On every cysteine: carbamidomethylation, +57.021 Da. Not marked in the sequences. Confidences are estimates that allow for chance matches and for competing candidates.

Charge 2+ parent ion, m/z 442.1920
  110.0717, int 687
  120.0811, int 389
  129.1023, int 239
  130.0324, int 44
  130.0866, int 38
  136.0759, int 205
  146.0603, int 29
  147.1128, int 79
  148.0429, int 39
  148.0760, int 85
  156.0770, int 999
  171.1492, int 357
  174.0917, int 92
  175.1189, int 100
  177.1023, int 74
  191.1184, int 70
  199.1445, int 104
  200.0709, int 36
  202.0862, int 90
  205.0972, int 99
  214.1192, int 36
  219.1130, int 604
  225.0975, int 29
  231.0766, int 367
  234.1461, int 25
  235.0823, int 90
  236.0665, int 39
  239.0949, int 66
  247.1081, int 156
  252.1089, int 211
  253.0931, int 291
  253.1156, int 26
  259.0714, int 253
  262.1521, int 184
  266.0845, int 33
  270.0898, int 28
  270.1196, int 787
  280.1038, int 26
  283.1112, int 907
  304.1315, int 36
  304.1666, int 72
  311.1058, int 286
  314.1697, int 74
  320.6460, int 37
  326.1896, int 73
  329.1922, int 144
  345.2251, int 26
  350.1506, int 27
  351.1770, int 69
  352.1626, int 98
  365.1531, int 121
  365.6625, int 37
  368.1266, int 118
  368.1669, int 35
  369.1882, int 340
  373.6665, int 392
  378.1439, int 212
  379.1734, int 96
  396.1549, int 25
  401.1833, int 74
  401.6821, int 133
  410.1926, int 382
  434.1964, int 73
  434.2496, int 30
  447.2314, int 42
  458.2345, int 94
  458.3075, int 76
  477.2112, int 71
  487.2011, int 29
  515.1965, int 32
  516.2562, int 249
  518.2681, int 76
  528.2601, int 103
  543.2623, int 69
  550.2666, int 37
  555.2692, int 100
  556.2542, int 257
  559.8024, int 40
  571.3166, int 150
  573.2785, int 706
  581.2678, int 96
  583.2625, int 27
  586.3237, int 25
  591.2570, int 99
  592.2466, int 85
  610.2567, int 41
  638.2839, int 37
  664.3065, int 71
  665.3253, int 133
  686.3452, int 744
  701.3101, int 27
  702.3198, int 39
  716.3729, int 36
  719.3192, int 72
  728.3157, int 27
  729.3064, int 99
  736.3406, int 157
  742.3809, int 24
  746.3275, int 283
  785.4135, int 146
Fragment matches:
- 156.0770: y1
- 283.1112: a2
- 270.1196: y2
- 573.2785: y5
- 110.0717: imm. H
- 120.0811: imm. F
- 410.1926: p-64(2+)
- 369.1882: y3
- 253.0931: y2-17
- 311.1058: b2
- 556.2542: y5-17
- 516.2562: y4
- 252.1089: y2-18
- 136.0759: imm. Y
- 736.3406: y6
- 247.1081: b2-64
- 368.1266: b3
- 205.0972: internal GF
- 352.1626: y3-17
- 177.1023: internal GF-28
- 304.1666: internal GFV
- 719.3192: y6-17
- 664.3065: b6-64
- 351.1770: y3-18
- 550.2666: b5-64
- 214.1192: internal VN
- 304.1315: b3-64
- 515.1965: b4
- 487.2011: a4
Likeliest peptide: M[+15.9949]YGFVNH, probability 0.99
Theoretical neutral mass: 882.3694 Da
Precursor mass error: +0.0 ppm
Explained intensity: 51%
Taxon: Homo sapiens
Observed mass: 882.369 Da
Residues whose order the peaks leave open: none

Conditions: The material is from Homo sapiens. Fragmentation type: HCD.